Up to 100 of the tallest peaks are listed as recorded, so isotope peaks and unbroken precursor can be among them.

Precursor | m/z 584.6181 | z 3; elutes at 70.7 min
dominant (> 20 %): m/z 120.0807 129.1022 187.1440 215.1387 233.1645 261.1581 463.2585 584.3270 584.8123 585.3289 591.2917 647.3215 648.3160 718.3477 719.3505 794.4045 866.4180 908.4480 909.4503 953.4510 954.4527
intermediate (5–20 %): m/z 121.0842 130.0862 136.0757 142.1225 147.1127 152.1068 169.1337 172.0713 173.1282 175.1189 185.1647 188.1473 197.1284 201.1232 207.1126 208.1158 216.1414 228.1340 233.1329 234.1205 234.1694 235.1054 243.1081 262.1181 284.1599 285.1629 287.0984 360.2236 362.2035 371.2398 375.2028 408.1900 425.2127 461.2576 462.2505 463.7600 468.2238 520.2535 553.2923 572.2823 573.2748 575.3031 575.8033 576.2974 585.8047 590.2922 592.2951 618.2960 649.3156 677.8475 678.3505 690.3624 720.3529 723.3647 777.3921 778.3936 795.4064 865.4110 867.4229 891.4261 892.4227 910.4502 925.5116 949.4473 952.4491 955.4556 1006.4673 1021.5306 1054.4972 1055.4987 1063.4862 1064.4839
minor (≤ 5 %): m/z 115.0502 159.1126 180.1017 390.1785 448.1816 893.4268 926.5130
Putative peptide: NGAFSLVGGGDSVAC[Carbamidomethyl]VNK - firm
Molecular formula: C73H118N22O26S
Calculated mass: 1750.8308 Da
Backbone bonds with an ion: 14 of 17
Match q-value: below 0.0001
Neutral mass: 1750.832 Da
Order not fixed by the main ion series: N1-G2, S5-L6, G10-D11
Annotation:
m/z 147.11: y1
m/z 261.16: y2
m/z 360.22: y3
m/z 520.25: y4
m/z 591.29: y5
m/z 690.36: y6
m/z 777.39: y7
m/z 949.45: y9
m/z 1006.47: y10
m/z 1063.49: y11
m/z 172.07: b2
m/z 243.11: b3
m/z 390.18: b4
m/z 590.29: b6
m/z 129.10: y1-H2O
m/z 130.09: y1-NH3
m/z 572.28: b6-H2O
m/z 573.27: b6-NH3
m/z 287.10: internal GGGD
m/z 120.08: immonium F
m/z 121.08: immonium F iso1
m/z 592.30: y5 iso1
m/z 778.39: y7 iso1
m/z 1064.48: y11 iso1
Likely also present: FINFADVQSK, charge 2, m/z 584.80; its peaks: y3 362.20, b3 375.20, y5 576.30, y7 794.40, y8 908.45, y9 1021.53

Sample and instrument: Enzyme: trypsin. Precursors were fragmented using HCD; instrument: Orbitrap Exploris 480.